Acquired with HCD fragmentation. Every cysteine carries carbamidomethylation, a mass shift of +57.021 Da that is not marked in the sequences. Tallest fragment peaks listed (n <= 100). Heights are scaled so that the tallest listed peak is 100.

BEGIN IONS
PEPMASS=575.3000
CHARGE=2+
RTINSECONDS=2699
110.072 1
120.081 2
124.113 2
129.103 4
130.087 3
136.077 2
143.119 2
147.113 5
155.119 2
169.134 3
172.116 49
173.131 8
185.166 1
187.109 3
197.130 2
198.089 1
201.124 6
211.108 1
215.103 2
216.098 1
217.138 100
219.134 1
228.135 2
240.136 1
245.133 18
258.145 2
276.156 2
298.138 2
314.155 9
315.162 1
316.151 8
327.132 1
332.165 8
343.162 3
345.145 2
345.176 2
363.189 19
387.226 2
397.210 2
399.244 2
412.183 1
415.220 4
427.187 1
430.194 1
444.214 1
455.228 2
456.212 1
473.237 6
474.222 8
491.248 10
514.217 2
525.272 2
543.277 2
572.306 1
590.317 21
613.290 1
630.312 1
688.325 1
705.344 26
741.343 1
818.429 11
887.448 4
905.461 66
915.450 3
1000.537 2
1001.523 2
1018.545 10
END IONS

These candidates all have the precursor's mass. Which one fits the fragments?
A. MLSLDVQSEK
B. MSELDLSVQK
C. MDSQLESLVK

Final answer: A, MLSLDVQSEK. Matched b and y ion counts: 11 for A, 2 for B and 2 for C.

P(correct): 90%
Annotation: 217.14 = a_2 | 905.46 = y_8 | 705.34 = y_6 | 590.32 = y_5 | 363.19 = y_3 | 245.13 = b_2 | 818.43 = y_7 | 1018.55 = y_9 | 491.25 = y_4 | 314.16 = b_3-H2O | 316.15 = int(SLD) | 332.17 = b_3 | 173.13 = int(LS-CO) | 474.22 = y_4-NH3 | 473.24 = y_4-H2O | 201.12 = int(LS) | 147.11 = y_1 | 887.45 = y_8-H2O | 129.10 = y_1-H2O | 415.22 = int(SLDV) | 343.16 = int(DVQ) | 130.09 = y_1-NH3 | 187.11 = int(DV-CO) | 228.14 = int(VQ) | 276.16 = y_2 | 258.15 = y_2-H2O | 1000.54 = y_9-H2O | 215.10 = int(DV) | 298.14 = int(SLD-H2O) | 345.18 = y_3-H2O | 1001.52 = y_9-NH3 | 216.10 = int(QS) | 430.19 = int(DVQS) | 198.09 = int(QS-H2O) | 572.31 = y_5-H2O | 444.21 = int(VQSE)